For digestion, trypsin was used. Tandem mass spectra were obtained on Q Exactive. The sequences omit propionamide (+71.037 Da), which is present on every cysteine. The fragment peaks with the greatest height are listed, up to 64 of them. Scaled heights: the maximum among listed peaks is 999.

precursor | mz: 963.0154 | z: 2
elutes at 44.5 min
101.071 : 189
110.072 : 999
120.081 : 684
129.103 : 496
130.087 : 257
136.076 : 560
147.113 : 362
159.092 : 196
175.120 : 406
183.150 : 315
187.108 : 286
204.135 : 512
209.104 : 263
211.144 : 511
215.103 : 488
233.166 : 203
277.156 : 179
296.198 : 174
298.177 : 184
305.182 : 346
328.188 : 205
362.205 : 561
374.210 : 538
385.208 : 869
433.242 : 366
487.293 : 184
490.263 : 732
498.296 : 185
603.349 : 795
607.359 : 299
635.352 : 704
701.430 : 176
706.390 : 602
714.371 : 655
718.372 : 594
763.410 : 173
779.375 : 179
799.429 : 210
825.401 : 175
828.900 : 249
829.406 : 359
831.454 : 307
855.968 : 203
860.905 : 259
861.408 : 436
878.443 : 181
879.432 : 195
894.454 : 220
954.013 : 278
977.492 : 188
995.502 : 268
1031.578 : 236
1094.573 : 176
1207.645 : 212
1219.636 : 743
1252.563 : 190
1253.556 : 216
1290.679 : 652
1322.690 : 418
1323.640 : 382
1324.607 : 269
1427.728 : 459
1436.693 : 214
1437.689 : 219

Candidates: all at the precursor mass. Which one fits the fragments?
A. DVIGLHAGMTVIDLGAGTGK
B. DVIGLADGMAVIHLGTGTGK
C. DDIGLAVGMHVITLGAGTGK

A

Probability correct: 99%
Ions assigned:
  110.072 imm(H)
  385.208 b4+
  603.349 y7+
  1219.636 y13+
  490.263 y6+
  635.352 b6+
  714.371 y15++
  1290.679 y14+
  706.390 b7+
  718.372 y8+
  362.205 y4+
  204.135 y2+
  129.103 y1-H2O+
  215.103 b2+
  1427.728 y15+
  1322.690 b13+
  433.242 y5+
  147.113 y1+
  305.182 y3+
  831.454 y9+
  607.359 a6+
  187.108 a2+
  954.013 p-H2O++
  995.502 b10+
  209.104 int(HA)
  130.087 y1-NH3+
  1031.578 y11+
  894.454 b9+
  1207.645 b12+
  799.429 y17++
  328.188 b3+
  855.968 y18++
  977.492 b10-H2O+
  498.296 b5+
  1094.573 b11+
  763.410 b8+